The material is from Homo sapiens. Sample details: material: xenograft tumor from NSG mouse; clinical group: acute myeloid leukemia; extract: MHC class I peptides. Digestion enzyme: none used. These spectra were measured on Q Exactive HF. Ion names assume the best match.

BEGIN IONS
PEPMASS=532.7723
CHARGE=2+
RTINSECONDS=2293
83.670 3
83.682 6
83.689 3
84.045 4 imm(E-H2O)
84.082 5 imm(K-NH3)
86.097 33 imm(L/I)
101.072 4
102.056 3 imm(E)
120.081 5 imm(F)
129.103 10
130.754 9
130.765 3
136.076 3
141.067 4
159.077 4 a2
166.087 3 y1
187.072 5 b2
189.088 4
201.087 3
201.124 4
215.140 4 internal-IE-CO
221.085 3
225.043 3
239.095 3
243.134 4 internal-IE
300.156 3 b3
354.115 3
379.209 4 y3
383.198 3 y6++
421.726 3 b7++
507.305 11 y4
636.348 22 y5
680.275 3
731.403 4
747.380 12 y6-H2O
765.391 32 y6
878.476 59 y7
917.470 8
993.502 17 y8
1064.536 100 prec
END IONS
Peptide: ADIEEKRGF - firm
Molecular formula: C46H73N13O16
Calculated mass: 1063.5298 Da
Matched intensity: 81%
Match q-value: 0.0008
Protein: Neutrophil cytosol factor 4 (NCF4, Q15080)
Neutral mass: 1063.530 Da